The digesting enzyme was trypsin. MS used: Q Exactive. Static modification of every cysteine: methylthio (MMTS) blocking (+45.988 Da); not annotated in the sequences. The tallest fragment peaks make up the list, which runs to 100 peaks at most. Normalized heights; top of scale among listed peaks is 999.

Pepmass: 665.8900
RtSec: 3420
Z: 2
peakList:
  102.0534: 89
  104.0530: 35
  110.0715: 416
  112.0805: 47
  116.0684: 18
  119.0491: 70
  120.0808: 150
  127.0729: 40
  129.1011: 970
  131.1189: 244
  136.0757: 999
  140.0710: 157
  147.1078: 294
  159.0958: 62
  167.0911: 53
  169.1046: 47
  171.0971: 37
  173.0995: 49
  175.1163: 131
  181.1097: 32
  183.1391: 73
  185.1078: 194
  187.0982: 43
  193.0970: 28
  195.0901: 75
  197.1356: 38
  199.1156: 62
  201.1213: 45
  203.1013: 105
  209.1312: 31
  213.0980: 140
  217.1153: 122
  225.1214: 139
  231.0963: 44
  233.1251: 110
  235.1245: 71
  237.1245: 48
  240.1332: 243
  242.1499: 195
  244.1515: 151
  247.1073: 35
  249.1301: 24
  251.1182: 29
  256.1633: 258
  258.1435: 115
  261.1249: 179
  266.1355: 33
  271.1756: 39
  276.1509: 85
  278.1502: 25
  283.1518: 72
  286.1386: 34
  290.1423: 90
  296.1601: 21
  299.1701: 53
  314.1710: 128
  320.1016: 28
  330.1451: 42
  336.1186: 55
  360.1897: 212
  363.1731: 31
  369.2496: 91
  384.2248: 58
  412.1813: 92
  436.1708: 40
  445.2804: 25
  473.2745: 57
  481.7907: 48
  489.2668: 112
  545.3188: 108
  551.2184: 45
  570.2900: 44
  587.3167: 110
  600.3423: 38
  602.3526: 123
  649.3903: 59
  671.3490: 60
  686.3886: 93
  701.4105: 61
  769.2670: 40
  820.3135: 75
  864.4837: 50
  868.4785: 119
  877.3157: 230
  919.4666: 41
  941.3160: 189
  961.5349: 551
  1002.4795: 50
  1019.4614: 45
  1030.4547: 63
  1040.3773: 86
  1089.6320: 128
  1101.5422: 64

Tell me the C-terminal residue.
The residue is lysine (K).

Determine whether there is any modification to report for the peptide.
None.

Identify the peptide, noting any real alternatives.
IQKPYVINVEK
Chance of being right: 99%

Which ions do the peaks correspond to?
[(489.27, "y4+"), (602.35, "y5+"), (864.48, "y7+"), (961.53, "y8+"), (1089.63, "y9+"), (545.32, "y9++"), (242.15, "b2+"), (129.10, "y1-H2O+"), (258.14, "y2-H2O+"), (600.34, "y10-H2O++"), (225.12, "b2-NH3+"), (360.19, "PYV internal"), (473.27, "PYVI internal"), (587.32, "PYVIN internal"), (686.39, "PYVINV internal"), (136.08, "Imm-Y")]